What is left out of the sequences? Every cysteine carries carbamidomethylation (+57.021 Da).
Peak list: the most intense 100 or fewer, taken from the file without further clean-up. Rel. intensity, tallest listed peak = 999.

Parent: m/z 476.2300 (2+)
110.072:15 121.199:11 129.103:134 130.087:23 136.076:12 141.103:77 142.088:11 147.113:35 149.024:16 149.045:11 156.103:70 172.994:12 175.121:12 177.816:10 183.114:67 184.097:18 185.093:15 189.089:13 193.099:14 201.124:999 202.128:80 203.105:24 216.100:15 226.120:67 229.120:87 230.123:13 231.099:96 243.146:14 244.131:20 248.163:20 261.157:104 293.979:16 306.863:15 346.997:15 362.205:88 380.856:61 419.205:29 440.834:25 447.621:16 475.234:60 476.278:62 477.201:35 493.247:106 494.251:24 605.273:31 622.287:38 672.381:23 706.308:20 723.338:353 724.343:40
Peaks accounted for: [(129.103, "y1-H2O"), (130.087, "y1-NH3"), (147.113, "y1"), (201.124, "a2"), (202.128, "a2 M+1"), (203.105, "internal TE-CO"), (216.100, "internal TN"), (229.120, "b2"), (230.123, "b2 M+1"), (231.099, "internal TE"), (243.146, "y2-H2O"), (244.131, "y2-NH3"), (261.157, "y2"), (362.205, "y3"), (475.234, "y4-H2O"), (493.247, "y4"), (494.251, "y4 M+1"), (622.287, "y5"), (706.308, "y6-NH3"), (723.338, "y6"), (724.343, "y6 M+1")]
Candidate: DITEMTNK [high]
Formula: C38H66N10O16S | Intensity explained: 75% | Order taken from the database: D1-I2

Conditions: The sample analysed here came from Homo sapiens. Digestion of the proteins employed trypsin. Precursor fragmentation: HCD.